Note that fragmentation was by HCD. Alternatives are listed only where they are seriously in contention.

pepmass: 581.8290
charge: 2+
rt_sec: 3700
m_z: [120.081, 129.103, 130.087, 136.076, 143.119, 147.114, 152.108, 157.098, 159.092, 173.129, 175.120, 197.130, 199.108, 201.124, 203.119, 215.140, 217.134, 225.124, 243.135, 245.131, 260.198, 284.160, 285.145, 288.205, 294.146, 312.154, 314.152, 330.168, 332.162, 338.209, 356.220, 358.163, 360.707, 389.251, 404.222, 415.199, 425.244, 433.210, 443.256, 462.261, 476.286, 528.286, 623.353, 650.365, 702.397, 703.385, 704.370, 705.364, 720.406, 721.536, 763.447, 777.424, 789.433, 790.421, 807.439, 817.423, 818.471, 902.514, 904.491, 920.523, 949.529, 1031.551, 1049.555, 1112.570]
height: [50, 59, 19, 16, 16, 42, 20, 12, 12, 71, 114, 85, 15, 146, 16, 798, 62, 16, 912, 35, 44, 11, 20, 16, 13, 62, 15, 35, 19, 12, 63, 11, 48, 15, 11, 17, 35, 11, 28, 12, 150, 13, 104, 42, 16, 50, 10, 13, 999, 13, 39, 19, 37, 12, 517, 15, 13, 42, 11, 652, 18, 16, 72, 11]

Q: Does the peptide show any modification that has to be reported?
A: None to report.

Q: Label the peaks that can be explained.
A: 175.120 y1 +R, 288.205 y2 +I, 389.251 y3 +T, 476.286 y4 +S, 623.353 y5 +F, 720.406 y6 +P, 360.707 y6++, 807.439 y7 +S, 404.222 y7++, 920.523 y8 +L, 243.135 b2 +LE, 356.220 b3 +L, 443.256 b4 +S, 702.397 y6-H2O, 703.385 y6-NH3, 789.433 y7-H2O, 902.514 y8-H2O, 1031.551 y9-H2O, 225.124 b2-H2O, 338.209 b3-H2O, 425.244 b4-H2O, 215.140 a2, 173.129 int LS-CO, 201.124 int LS, 217.134 int PF-CO, 245.131 int PF, 312.154 int ELS-H2O, 314.152 int SPF-H2O, 330.168 int ELS, 332.162 int SPF, 433.210 int PFST, 120.081 Imm-F

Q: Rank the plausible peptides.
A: LELSPFSTIR
Reliability: 99%